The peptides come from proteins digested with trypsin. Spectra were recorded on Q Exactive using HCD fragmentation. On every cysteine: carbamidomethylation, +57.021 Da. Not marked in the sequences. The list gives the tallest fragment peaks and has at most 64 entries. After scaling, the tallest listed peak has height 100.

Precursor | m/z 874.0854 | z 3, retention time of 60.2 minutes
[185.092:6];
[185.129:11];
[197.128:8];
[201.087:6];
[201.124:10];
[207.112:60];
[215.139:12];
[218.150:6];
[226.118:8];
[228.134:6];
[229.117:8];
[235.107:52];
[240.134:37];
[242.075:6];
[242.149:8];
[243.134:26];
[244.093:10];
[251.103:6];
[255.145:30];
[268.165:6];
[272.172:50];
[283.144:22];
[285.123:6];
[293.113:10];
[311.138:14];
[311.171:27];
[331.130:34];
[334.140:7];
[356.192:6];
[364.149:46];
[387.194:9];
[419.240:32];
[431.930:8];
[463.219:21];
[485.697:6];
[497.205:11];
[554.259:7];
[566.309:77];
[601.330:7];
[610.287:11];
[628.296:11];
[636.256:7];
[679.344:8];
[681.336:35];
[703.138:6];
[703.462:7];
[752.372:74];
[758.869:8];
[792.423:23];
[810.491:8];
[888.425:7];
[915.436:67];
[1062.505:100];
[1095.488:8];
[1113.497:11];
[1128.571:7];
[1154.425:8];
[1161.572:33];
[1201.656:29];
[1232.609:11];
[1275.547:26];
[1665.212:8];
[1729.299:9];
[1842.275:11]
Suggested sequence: AYEVFDKDGSYLAVFYADFFPR (99%)
Formula: C127H170N26O35
Calculated monoisotopic mass: 2619.2322 Da
Error: +0.8 ppm
Matched intensity: 65%
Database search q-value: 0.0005
Measured neutral mass: 2619.234 Da
Order taken from the database: A1-Y2, D6-Y11, P21-R22
Labelled peaks: 185.129 [LA internal], 201.124 [EV-CO internal], 207.112 [a2], 229.117 [EV internal], 235.107 [b2], 251.103 [SY internal], 255.145 [y2-NH3], 272.172 [y2], 283.144 [FY-CO internal], 293.113 [YE internal], 311.138 [FY internal], 334.140 [ADF internal], 364.149 [b3], 419.240 [y3], 463.219 [b4], 497.205 [FYAD internal], 566.309 [y4], 610.287 [b5], 681.336 [y5], 752.372 [y6], 915.436 [y7], 1062.505 [y8], 1161.572 [y9], 1232.609 [y10], 1275.547 [b11]